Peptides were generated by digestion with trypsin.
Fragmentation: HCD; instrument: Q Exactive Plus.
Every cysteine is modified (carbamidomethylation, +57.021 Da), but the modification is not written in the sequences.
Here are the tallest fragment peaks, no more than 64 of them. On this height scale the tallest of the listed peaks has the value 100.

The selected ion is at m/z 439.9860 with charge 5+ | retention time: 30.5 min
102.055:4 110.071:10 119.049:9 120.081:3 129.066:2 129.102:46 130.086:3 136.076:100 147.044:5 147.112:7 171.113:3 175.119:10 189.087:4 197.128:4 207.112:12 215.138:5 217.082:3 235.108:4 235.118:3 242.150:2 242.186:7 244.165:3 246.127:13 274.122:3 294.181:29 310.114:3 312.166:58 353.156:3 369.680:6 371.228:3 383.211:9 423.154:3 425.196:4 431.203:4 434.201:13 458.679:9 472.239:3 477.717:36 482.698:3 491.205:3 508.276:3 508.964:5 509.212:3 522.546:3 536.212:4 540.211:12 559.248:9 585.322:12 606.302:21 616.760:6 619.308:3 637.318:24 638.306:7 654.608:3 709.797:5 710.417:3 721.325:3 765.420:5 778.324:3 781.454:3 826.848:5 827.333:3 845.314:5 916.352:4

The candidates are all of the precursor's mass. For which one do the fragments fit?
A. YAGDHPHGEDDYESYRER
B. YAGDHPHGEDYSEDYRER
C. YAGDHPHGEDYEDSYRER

B, that is, YAGDHPHGEDYSEDYRER. How many b and y ions does each candidate match? 11 for A, 14 for B and 12 for C.

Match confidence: confident
Fragment matches: 102.055 is Imm-E, 110.071 is Imm-H, 129.066 is int AG, 136.076 is Imm-Y, 175.119 is y1, 189.087 is int SE-CO, 207.112 is a2, 217.082 is int SE, 235.108 is b2, 235.118 is int HP, 274.122 is b3-H2O, 310.114 is int GDH, 312.166 is y4++, 369.680 is y5++, 425.196 is y6-H2O++, 434.201 is y6++, 477.717 is y7++, 482.698 is b9++, 536.212 is int PHGED, 540.211 is b10++, 559.248 is y8++, 606.302 is y4-NH3, 616.760 is y9++, 654.608 is y16+++, 709.797 is y11++, 721.325 is y5-NH3, 778.324 is b7, 826.848 is y13++
Probable co-eluting peptide: LKEVDFK, 2+, precursor 439.75. Ions: 147.112 is y1, 242.186 is b2, 294.181 is y2, 371.228 is b3, 508.276 is y4, 585.322 is b5, 637.318 is y5